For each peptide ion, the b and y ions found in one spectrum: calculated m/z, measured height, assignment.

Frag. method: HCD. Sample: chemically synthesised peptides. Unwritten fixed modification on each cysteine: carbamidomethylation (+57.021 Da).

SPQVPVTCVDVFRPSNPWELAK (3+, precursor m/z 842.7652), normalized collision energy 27
147.1128: 1 <y1> / 185.0921: 2 <b2> / 218.1499: 1 <y2> / 313.1506: 10 <b3> / 331.2340: 2 <y3> / 412.2191: 15 <b4> / 722.3908: 2 <y12++> / 743.4086: 2 <y6> / 909.4538: 1 <y15++> / 959.9777: 5 <y16++> /
1009.5118: 2 <y17++> / 1041.5364: 2 <y9> / 1058.0382: 100 <y18++> / 1083.5139: 1 <b10> / 1107.5724: 9 <y19++> / 1171.6017: 3 <y20++>

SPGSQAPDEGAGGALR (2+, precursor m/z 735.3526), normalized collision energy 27
175.1190: 3 <y1> / 185.0921: 5 <b2> / 242.1135: 6 <b3> / 288.2030: 1 <y2> / 329.1456: 7 <b4> / 359.2401: 1 <y3> / 416.2616: 1 <y4> / 457.2041: 12 <b5> / 471.7356: 4 <y10++> / 473.2831: 4 <y5> /
507.2542: 2 <y11++> / 528.2413: 28 <b6> / 544.3202: 1 <y6> / 571.2834: 1 <y12++> / 601.3416: 8 <y7> / 614.7994: 2 <y13++> / 625.2940: 1 <b7> / 643.3102: 2 <y14++> / 691.8366: 22 <y15++> / 730.3842: 10 <y8> /
740.3210: 2 <b8> / 845.4112: 3 <y9> / 869.3635: 3 <b9> / 942.4639: 100 <y10> / 997.4221: 1 <b11> / 1013.5010: 38 <y11> / 1054.4436: 1 <b12> / 1141.5596: 10 <y12> / 1182.5022: 1 <b14> / 1228.5917: 4 <y13> /
1285.6132: 10 <y14> / 1295.5862: 1 <b15>

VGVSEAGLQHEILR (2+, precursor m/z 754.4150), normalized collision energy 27
157.0972: 7 <b2> / 175.1190: 27 <y1> / 256.1656: 14 <b3> / 288.2030: 17 <y2> / 343.1976: 7 <b4> / 401.2871: 17 <y3> / 472.2402: 6 <b5> / 518.7985: 14 <y9++> / 530.3297: 18 <y4> / 583.3198: 8 <y10++> /
600.2988: 9 <b7> / 626.8359: 84 <y11++> / 667.3886: 42 <y5> / 676.3701: 44 <y12++> / 704.8808: 42 <y13++> / 713.3828: 7 <b8> / 795.4471: 30 <y6> / 841.4414: 11 <b9> / 908.5312: 9 <y7> / 965.5527: 100 <y8> /
978.5003: 9 <b10> / 1036.5898: 67 <y9> / 1107.5430: 11 <b11> / 1165.6324: 23 <y10> / 1220.6270: 9 <b12> / 1252.6644: 33 <y11> / 1333.7111: 14 <b13>

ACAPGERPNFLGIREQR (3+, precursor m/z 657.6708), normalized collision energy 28
175.1190: 18 <y1> / 232.0750: 30 <b2> / 303.1122: 11 <b3> / 303.1775: 59 <y2> / 615.3411: 14 <y10++> / 693.3917: 8 <y11++> / 758.4268: 4 <y6> / 770.3961: 11 <b14++> / 834.9174: 100 <b15++> / 870.4686: 16 <y15++> /
898.9467: 14 <b16++>

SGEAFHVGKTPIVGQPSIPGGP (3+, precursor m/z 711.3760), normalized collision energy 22
116.0706: 9 <y1> / 145.0608: 1 <b2> / 173.0921: 9 <y2> / 230.1135: 3 <y3> / 274.1034: 1 <b3> / 327.1663: 100 <y4> / 345.1405: 1 <b4> / 440.2504: 1 <y5> / 492.2089: 1 <b5> / 507.7538: 1 <b10++> /
612.8222: 1 <b12++> / 624.3351: 2 <y7> / 629.2678: 1 <b6> / 662.3564: 1 <b13++> / 690.8671: 1 <b14++> / 728.3362: 2 <b7> / 752.3937: 1 <y8> / 754.8964: 7 <b15++> / 785.3577: 1 <b8> / 803.4229: 1 <b16++> /
809.4152: 1 <y9> / 846.9388: 5 <b17++> / 894.4938: 23 <y18++> / 903.4809: 52 <b18++> / 908.4836: 1 <y10> / 913.4526: 1 <b9> / 952.0073: 1 <b19++> / 980.5180: 3 <b20++> / 1009.0287: 6 <b21++> / 1014.5003: 1 <b10> /
1224.6372: 1 <b12> / 1323.7056: 1 <b13> / 1380.7271: 1 <b14> / 1508.7856: 1 <b15>